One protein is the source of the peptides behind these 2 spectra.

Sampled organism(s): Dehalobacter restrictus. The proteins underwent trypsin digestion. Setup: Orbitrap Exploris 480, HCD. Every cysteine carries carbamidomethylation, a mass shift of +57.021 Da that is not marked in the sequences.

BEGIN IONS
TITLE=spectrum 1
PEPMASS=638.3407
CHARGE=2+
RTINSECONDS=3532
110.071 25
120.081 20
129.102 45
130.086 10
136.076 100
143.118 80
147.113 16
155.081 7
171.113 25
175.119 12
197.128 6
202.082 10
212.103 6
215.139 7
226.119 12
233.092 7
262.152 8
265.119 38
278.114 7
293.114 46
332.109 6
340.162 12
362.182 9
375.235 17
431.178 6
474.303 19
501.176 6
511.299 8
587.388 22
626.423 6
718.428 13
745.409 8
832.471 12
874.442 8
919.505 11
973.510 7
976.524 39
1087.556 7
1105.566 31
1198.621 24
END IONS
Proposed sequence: GIEGSNMLVLSR
Reliability: confident, 99%
Other candidates: none
Fragment annotation: a2 143.12; b2 171.11; y1 175.12; y2 262.15; y3 375.24; y4 474.30; y5 587.39; y6 718.43; y7 832.47; y8 919.51; y9 976.52; y10-H2O 1087.56; y10 1105.57
Likely interfering peptide: YEIPGGQYSNLKPQVESFGLGHK, charge 4, m/z 637.83; its peaks: y1 147.11; b2 293.11; y5 511.30; y8 874.44; y9 973.51; y11 1198.62

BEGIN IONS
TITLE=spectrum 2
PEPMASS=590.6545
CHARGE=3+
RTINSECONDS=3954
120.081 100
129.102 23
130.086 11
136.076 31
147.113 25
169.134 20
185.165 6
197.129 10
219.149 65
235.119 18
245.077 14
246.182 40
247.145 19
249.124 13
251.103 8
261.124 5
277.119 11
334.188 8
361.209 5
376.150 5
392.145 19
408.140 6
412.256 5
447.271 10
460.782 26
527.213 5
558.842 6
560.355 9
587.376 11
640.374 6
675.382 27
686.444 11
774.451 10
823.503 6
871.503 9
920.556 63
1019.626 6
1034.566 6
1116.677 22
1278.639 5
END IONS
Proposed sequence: VFEDYPVPHVLIDVK
Reliability: confident, 99%
Other candidates: none
Fragment annotation: immonium F 120.08; y1-H2O 129.10; y1-NH3 130.09; immonium Y 136.08; y1 147.11; internal PV-CO 169.13; internal PV 197.13; a2 219.15; internal PH 235.12; internal ED 245.08; y2 246.18; b2 247.15; internal FE-CO 249.12; internal YP 261.12; internal FE 277.12; internal VPH 334.19; y3 361.21; internal DYP 376.15; internal FED 392.15; internal EDY 408.14; y7 2+ 412.26; internal PHVL 447.27; y8 2+ 460.78; y10 2+ 558.84; internal PHVLI 560.36; y5 587.38; y11 2+ 640.37; internal PHVLID 675.38; y6 686.44; y7 823.50; y8 920.56; y9 1019.63; y10 1116.68

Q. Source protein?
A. Flagellar motor switch phosphatase FliY (fliY, A0A857DLH7).

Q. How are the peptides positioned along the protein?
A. VFEDYPVPHVLIDVK (85-99), GIEGSNMLVLSR (103-114).

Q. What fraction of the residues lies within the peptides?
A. They account for 27 of the protein's 395 residues (7%).